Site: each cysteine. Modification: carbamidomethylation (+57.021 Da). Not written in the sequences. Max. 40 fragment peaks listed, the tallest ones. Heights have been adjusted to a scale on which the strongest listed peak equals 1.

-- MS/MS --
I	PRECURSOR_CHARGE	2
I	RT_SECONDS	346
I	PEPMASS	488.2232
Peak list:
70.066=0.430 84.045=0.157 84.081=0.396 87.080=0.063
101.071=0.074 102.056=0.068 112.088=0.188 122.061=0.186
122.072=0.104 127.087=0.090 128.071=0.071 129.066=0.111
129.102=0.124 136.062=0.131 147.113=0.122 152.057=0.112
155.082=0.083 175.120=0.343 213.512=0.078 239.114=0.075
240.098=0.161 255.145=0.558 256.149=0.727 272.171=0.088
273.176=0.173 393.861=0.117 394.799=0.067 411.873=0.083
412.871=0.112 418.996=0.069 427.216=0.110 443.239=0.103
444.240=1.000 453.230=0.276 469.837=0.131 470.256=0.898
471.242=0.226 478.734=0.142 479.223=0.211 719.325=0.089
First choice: QQAEENEK (prob. 90%)
Formula: C38H62N12O18; Calculated mass: 974.4305 Da; Source protein: Raftlin (RFTN1, Q14699); Position in protein: 472-479; Neutral mass: 974.432 Da
Peak labels: 84.045 is immonium E-H2O, 84.081 is immonium K-NH3, 101.071 is a1, 102.056 is immonium E, 129.102 is y1-H2O, 147.113 is y1, 239.114 is b2-H2O, 240.098 is b2-NH3, 479.223 is p-H2O(2+), 719.325 is y6

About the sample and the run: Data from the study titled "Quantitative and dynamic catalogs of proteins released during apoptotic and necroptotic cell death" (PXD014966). Sample: Homo sapiens. Urea denaturation and sonication, DTT reduction, iodoacetamide alkylation, LysC/trypsin overnight digestion, C18 StageTip cleanup; label-free LC-MS/MS on Orbitrap instruments. Recorded for this sample: time: 7 h; method: label-free. The protein sample was treated with trypsin for digestion. Precursors were fragmented using HCD.